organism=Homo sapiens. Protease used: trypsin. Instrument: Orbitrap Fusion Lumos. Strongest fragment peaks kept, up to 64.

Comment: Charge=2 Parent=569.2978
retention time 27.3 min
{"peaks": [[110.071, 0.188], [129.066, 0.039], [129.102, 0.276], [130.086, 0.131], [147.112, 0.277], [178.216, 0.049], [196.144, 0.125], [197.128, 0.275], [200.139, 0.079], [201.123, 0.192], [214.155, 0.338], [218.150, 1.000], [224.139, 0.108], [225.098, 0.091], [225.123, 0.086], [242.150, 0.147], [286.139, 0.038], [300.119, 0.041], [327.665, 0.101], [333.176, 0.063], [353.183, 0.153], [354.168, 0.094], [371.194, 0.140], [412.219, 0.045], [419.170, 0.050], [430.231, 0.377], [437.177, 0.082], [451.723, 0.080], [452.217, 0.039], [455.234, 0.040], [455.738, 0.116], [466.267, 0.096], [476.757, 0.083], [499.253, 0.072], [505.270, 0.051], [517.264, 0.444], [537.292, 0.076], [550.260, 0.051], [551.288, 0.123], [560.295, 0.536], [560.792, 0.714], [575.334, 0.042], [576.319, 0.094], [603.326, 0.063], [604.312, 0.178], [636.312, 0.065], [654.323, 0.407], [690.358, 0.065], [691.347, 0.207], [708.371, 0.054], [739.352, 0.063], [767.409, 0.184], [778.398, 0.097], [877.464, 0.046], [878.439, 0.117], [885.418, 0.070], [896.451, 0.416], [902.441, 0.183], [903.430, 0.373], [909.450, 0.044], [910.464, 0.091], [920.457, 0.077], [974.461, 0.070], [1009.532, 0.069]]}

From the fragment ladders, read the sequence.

The precursor is at m/z 569.2978, its charge is 2+, and its neutral mass is 1136.581 Da.

y ions: C-terminus first, starting mass water plus a proton (19.018):
y1 147.112: +128.094 = K
y2 218.150: +71.038 = A
y3 333.176: +115.026 = D
y4 430.231: +97.055 = P
y5 517.264: +87.033 = S
y6 654.323: +137.059 = H
y7 767.409: +113.086 = L/I
y8 896.451: +129.042 = E
y9 1009.532: +113.081 = L/I
From the last y ion to the whole peptide (MH+): 128.06 = Q

b ions read from the N-terminal end; the starting point is a proton (1.007):
b2 242.150: +241.143 = a gap that fits L/I + Q (order open)
b3 371.194: +129.044 = E
b? 708.371: +337.177 = an unresolved gap
b? 920.457: +212.086 = a gap that fits D + P (order open)
Gap between the last b ion and the whole peptide (MH+, less water): 199.12 = a gap that fits A + K (order open)

Result: QLEIHSPDAK, 1136.583 Da (calculated). The steps do not tell L from I, so the letters chosen there are not shown by the ladders.

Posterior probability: 99%
Peak annotations: y1 +K at 147.112 | y2 +A at 218.150 | y3 +D at 333.176 | y4 +P at 430.231 | y5 +S at 517.264 | y6 +H at 654.323 | y6++ at 327.665 | y7 +I at 767.409 | y8 +E at 896.451 | y9 +L at 1009.532 | y9++ at 505.270 | b2 +QL at 242.150 | b3 +E at 371.194 | b6 +IHS at 708.371 | b8 +PD at 920.457 | y1-H2O at 129.102 | y1-NH3 at 130.086 | y2-H2O at 200.139 | y2-NH3 at 201.123 | y4-H2O at 412.219 | y5-H2O at 499.253 | y6-H2O at 636.312 | y8-H2O at 878.439 | b2-H2O at 224.139 | b2-NH3 at 225.123 | b3-H2O at 353.183 | b3-NH3 at 354.168 | b4-H2O at 466.267 | b5-H2O at 603.326 | b5-NH3 at 604.312 | b6-H2O at 690.358 | b6-NH3 at 691.347 | b8-H2O at 902.441 | b8-NH3 at 903.430 | b8-H2O++ at 451.723 | b8-NH3++ at 452.217 | b9-NH3 at 974.461 | a2 at 214.155 | parent-H2O++ at 560.295 | parent-NH3++ at 560.792 | int HS at 225.098 | int SPD at 300.119 | int HSPD at 437.177 | immonium H at 110.071